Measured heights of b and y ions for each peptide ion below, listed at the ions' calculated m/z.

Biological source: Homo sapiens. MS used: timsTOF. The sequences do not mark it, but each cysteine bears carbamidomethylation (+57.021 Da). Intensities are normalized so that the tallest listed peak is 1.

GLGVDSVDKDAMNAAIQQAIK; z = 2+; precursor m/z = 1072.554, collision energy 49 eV
331.234 <1.00> [y3]; 459.293 <0.58> [y4]; 587.351 <0.28> [y5]; 700.435 <0.17> [y6]; 871.452 <0.90> [b9]; 986.479 <0.45> [b10]; 1087.593 <0.48> [y10]; 1273.657 <0.10> [y12]

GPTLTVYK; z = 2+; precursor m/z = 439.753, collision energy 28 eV
310.176 <0.43> [y2]; 369.213 <0.63> [b4]; 510.292 <0.29> [y4]; 623.376 <0.31> [y5]; 724.424 <1.00> [y6]; 821.477 <0.20> [y7]

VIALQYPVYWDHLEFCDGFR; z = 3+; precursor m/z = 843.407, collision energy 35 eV
284.197 <0.73> [b3]; 525.340 <1.00> [b5]; 654.266 <0.38> [y5]; 688.403 <0.18> [b6]; 1066.470 <0.50> [y16^2]; 1123.012 <0.19> [y17^2]; 1158.531 <0.50> [y18^2]; 1180.520 <0.21> [y9]

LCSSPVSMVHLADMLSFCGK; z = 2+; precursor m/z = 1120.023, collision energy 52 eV
448.186 <0.90> [b4]; 598.265 <0.33> [y5]; 644.307 <0.54> [b6]; 711.349 <0.71> [y6]; 842.390 <0.24> [y7]; 862.380 <1.00> [b8]; 957.417 <0.60> [y8]; 1098.507 <0.86> [b10]; 1278.597 <0.10> [y11]

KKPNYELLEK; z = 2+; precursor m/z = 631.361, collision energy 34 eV
257.197 <0.18> [b2]; 389.239 <0.18> [y3]; 502.324 <0.36> [y4]; 631.356 <0.52> [b5]; 631.366 <1.00> [y5]; 760.399 <0.39> [b6]; 794.429 <0.11> [y6]; 873.483 <0.32> [b7]; 908.472 <0.06> [y7]; 1005.525 <0.42> [y8]
1115.609 <0.23> [b9]; 1133.620 <0.16> [y9]

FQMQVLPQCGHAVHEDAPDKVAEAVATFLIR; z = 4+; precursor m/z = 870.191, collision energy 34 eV
407.175 <0.64> [b3]; 535.233 <0.59> [b4]; 548.355 <0.81> [y4]; 634.302 <0.84> [b5]; 649.403 <0.86> [y5]; 720.440 <0.87> [y6]; 747.386 <0.14> [b6]; 800.956 <0.47> [y15^2]; 819.509 <0.47> [y7]; 844.439 <0.72> [b7]
890.546 <1.00> [y8]; 939.425 <0.95> [b16^2]; 972.497 <0.27> [b8]; 1019.588 <0.51> [y9]; 1090.625 <0.36> [y10]; 1132.528 <0.16> [b9]; 1529.869 <0.28> [y14]

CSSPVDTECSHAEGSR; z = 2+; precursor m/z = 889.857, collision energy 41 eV
531.223 <1.00> [b5]; 646.250 <0.86> [b6]; 743.343 <1.00> [y7]; 903.374 <0.67> [y8]; 1032.416 <0.88> [y9]; 1133.464 <0.85> [y10]; 1248.491 <0.92> [y11]

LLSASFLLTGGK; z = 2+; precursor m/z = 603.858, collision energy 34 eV
261.156 <0.44> [y3]; 362.203 <0.76> [y4]; 475.287 <0.25> [y5]; 588.372 <0.79> [y6]; 619.345 <0.36> [b6]; 735.440 <0.29> [y7]; 822.472 <0.87> [y8]; 893.509 <1.00> [y9]; 980.541 <0.67> [y10]; 1093.625 <0.23> [y11]

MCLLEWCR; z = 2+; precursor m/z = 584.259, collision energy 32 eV
292.078 <0.70> [b2]; 405.162 <0.62> [b3]; 521.229 <0.31> [y3]; 650.271 <1.00> [y4]; 763.356 <0.65> [y5]; 876.440 <0.83> [y6]; 1036.470 <0.48> [y7]